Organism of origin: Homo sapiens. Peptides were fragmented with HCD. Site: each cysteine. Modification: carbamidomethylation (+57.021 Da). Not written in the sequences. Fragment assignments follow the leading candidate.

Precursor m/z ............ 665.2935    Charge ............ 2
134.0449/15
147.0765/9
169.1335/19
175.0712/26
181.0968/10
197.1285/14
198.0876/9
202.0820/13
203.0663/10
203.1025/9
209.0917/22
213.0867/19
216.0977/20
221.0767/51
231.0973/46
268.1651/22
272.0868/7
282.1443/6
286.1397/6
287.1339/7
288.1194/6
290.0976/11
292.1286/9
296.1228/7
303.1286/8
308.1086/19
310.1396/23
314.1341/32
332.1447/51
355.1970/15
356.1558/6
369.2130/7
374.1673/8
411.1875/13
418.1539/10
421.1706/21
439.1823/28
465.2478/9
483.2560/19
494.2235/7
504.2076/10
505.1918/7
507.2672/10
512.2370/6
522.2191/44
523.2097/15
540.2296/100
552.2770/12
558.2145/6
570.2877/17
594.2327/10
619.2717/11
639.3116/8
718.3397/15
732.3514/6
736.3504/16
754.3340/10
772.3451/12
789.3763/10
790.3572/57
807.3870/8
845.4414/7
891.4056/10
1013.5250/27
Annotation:
  134.0449 y1 +D
  221.0767 y2 +S
  308.1086 y3 +S
  594.2327 y6 +ASQ
  790.3572 y8 +PV
  891.4056 y9 +T
  209.0917 b2 +(pyro)-QP
  310.1396 b3 +T
  439.1823 b4 +E
  540.2296 b5 +T
  736.3504 b7 +PV
  807.3870 b8 +A
  203.0663 y2-H2O
  290.0976 y3-H2O
  418.1539 y4-H2O
  505.1918 y5-H2O
  772.3451 y8-H2O
  292.1286 b3-H2O
  421.1706 b4-H2O
  522.2191 b5-H2O
  619.2717 b6-H2O
  718.3397 b7-H2O
  789.3763 b8-H2O
  181.0968 a2
  282.1443 a3
  411.1875 a4
  512.2370 a5
  147.0765 int SS-CO
  169.1335 int PV-CO
  175.0712 int SS
  197.1285 int PV
  198.0876 int SQ-H2O
  203.1025 int TE-CO
  213.0867 int TE-H2O
  216.0977 int SQ
  231.0973 int TE
  268.1651 int PVA
  287.1339 int ASQ
  303.1286 int SQS
  314.1341 int TET-H2O
  332.1447 int TET
  355.1970 int PVAS
  369.2130 int TPVA
  374.1673 int ASQS
  483.2560 int PVASQ
  570.2877 int PVASQS
Ranked matches:
* (pyro)-QPTETPVASQSSD [secure]
Monoisotopic mass: 1328.5732 Da | Protein: Cell division cycle-associated protein 3 (CDCA3, Q99618) | Protein positions: 157-169 | Order taken from the database: Q1-P2, P6-V7, S9-Q10